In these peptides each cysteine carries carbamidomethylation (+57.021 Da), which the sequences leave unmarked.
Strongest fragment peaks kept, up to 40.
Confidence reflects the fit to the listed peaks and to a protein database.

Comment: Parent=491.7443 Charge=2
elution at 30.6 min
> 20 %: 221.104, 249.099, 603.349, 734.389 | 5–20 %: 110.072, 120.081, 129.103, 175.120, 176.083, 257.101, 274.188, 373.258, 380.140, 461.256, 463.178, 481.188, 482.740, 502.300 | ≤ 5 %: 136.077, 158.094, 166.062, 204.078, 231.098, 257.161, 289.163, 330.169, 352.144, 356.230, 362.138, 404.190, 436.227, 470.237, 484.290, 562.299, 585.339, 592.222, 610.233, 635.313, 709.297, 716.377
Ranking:
* [Gln->pyro-Glu]-QHMTEVVR, 0.99
Chemical formula: C41H67N13O13S
Monoisotopic mass: 981.4702 Da
Mass error: +3.9 ppm
From protein: Cellular tumor antigen p53 (TP53, P04637)
Position in protein: 167-174
Species: Homo sapiens
Measured neutral mass: 981.474 Da
Residues whose order the peaks leave open: none
Peak assignments:
| m/z | ion |
|---|---|
| 110.072 | immonium H |
| 158.094 | y1-NH3+ |
| 175.120 | y1+ |
| 221.104 | a2+ |
| 231.098 | internal TE |
| 249.099 | b2+ |
| 257.161 | y2-NH3+ |
| 274.188 | y2+ |
| 330.169 | internal TEV |
| 352.144 | a3+ |
| 356.230 | y3-NH3+ |
| 362.138 | internal MTE |
| 373.258 | y3+ |
| 380.140 | b3+ |
| 436.227 | y7++ |
| 463.178 | b4-H2O+ |
| 481.188 | b4+ |
| 482.740 | precursor-H2O++ |
| 484.290 | y4-H2O+ |
| 502.300 | y4+ |
| 585.339 | y5-H2O+ |
| 592.222 | b5-H2O+ |
| 603.349 | y5+ |
| 610.233 | b5+ |
| 709.297 | b6+ |
| 716.377 | y6-H2O+ |
| 734.389 | y6+ |

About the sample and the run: The sample comes from Homo sapiens. These are HCD spectra.